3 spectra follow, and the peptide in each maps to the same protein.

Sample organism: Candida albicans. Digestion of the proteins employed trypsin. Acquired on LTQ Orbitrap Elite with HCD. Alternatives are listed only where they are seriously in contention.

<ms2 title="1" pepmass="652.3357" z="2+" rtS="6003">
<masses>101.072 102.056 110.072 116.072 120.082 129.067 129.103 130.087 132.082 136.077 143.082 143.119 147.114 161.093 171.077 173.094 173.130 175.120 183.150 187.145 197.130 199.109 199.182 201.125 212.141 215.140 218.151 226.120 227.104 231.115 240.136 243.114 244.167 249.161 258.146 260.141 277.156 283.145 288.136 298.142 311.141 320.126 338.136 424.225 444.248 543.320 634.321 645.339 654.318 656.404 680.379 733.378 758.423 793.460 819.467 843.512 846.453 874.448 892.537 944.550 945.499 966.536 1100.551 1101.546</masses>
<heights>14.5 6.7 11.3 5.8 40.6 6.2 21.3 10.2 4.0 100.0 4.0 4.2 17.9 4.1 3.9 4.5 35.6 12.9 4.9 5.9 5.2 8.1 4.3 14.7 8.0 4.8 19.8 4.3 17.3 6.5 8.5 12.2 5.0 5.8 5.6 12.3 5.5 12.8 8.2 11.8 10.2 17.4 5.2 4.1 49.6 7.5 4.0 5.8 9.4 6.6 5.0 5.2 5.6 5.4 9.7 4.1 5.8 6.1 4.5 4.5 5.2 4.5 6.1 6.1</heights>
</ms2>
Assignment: SSYFYLVPEAK
Conf.: 0.99
Peak assignments: 147.114 [y1] | 218.151 [y2] | 444.248 [y4] | 543.320 [y5] | 656.404 [y6] | 819.467 [y7] | 966.536 [y8] | 338.136 [b3] | 129.103 [y1-H2O] | 130.087 [y1-NH3] | 201.125 [y2-NH3] | 320.126 [b3-H2O] | 197.130 [int. VP] | 199.109 [int. PE-CO] | 227.104 [int. PE] | 249.161 [int. YL-CO] | 277.156 [int. YL] | 283.145 [int. YF-CO] | 298.142 [int. PEA] | 311.141 [int. YF] | 424.225 [int. FYL] | 102.056 [imm. E] | 120.082 [imm. F] | 136.077 [imm. Y]

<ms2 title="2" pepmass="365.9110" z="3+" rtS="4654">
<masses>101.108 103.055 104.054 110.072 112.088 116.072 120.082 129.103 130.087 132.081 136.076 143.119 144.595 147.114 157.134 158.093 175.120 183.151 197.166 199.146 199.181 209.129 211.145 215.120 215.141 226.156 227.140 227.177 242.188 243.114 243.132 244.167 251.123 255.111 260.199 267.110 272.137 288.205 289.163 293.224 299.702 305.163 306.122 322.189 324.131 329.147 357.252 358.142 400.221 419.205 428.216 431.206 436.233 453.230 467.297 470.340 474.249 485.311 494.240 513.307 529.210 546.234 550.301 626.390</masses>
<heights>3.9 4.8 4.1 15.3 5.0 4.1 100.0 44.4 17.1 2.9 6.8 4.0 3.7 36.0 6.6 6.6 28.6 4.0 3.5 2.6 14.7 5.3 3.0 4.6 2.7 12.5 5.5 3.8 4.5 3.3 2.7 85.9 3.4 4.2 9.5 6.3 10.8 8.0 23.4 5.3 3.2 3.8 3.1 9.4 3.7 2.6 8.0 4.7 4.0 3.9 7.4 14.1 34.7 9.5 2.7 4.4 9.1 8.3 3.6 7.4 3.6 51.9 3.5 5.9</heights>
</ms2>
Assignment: IKVDGILIPK
Conf.: 0.99
Peak assignments: 147.114 [y1] | 244.167 [y2] | 357.252 [y3] | 470.340 [y4] | 242.188 [b2] | 513.307 [b5] | 626.390 [b6] | 129.103 [y1-H2O] | 130.087 [y1-NH3] | 226.156 [y2-H2O] | 227.140 [y2-NH3] | 485.311 [a5] | 400.221 [int. KVDG] | 101.108 [imm. K]

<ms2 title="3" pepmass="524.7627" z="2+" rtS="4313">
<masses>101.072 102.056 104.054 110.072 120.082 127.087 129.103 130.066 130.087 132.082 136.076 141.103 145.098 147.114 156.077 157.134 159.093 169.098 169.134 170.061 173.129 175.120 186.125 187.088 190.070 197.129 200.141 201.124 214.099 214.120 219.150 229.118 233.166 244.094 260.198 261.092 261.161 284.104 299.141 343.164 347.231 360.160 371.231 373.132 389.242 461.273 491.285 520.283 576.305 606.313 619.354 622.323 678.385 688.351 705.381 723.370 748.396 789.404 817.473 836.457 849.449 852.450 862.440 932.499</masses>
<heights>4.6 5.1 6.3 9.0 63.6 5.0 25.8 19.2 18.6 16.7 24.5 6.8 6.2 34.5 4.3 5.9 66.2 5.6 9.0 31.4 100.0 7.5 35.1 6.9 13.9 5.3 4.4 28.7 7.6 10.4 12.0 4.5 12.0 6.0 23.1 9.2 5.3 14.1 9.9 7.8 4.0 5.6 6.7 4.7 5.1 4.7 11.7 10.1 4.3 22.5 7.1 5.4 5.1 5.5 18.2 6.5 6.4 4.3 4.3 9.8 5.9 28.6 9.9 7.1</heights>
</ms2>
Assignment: WNEVMEIK
Conf.: 0.99
Peak assignments: 147.114 [y1] | 260.198 [y2] | 389.242 [y3] | 520.283 [y4] | 619.354 [y5] | 748.396 [y6] | 862.440 [y7] | 129.103 [y1-H2O] | 130.087 [y1-NH3] | 371.231 [y3-H2O] | 284.104 [b2-NH3] | 343.164 [int. NEV] | 360.160 [int. EVM] | 102.056 [imm. E] | 104.054 [imm. M] | 159.093 [imm. W]

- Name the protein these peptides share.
  Oxysterol-binding protein-like protein OBPa (OBPA, Q9UW25).

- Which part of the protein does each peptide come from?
  SSYFYLVPEAK (161-171), IKVDGILIPK (172-181), WNEVMEIK (282-289).

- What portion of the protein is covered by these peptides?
  Sequence coverage: 29/433 residues, 7%.